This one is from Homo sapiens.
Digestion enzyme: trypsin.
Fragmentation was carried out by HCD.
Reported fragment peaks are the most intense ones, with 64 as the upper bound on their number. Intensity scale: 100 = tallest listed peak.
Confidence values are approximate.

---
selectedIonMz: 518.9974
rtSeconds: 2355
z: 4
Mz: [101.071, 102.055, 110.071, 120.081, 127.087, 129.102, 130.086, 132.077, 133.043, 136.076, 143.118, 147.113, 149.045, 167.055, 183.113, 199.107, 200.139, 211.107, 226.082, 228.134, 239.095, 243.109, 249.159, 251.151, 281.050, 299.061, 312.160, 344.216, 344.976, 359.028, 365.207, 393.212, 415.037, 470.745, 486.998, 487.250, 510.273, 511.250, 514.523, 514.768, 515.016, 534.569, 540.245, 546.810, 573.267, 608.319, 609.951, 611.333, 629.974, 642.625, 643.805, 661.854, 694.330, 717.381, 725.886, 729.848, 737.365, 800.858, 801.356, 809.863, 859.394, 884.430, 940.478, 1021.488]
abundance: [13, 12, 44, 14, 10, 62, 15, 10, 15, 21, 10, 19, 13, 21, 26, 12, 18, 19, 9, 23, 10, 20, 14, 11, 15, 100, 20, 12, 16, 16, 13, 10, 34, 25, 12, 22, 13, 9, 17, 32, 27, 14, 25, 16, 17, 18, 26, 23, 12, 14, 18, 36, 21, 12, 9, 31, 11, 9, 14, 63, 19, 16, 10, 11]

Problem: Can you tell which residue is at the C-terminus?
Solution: Lysine, symbol K.

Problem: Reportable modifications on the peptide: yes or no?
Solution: Yes, this peptide has carbamidomethylation on C5.

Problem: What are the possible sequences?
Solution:
#1 LNQVC[Carbamidomethyl]ATHQHFESRMSK (very high, 99%)

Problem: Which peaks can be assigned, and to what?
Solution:
- 101.071: imm(Q)
- 102.055: imm(E)
- 110.071: imm(H)
- 120.081: imm(F)
- 129.102: y1-H2O
- 130.086: y1-NH3
- 133.043: imm(C(cam))
- 147.113: y1
- 200.139: a2
- 211.107: b2-NH3
- 228.134: b2
- 511.250: y8^2
- 540.245: y13^3
- 573.267: y14^3
- 608.319: y5
- 643.805: y10^2
- 694.330: y11^2
- 729.848: y12^2
- 737.365: y6
- 800.858: y13-H2O^2
- 801.356: y13-NH3^2
- 809.863: y13^2
- 859.394: y14^2
- 884.430: y7
- 1021.488: y8

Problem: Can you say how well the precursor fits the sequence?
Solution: Against the calculated m/z of 518.9993, the error is -3.6 ppm.

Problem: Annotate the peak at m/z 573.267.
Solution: The identity of the m/z 573.267 peak is y14^3: the last 14 residues (VCATHQHFESRMSK), charge 3+.

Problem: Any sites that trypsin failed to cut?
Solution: 1 found, after R14.

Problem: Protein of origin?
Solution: Unconventional myosin-Ib (MYO1B, O43795), residues 479 to 495.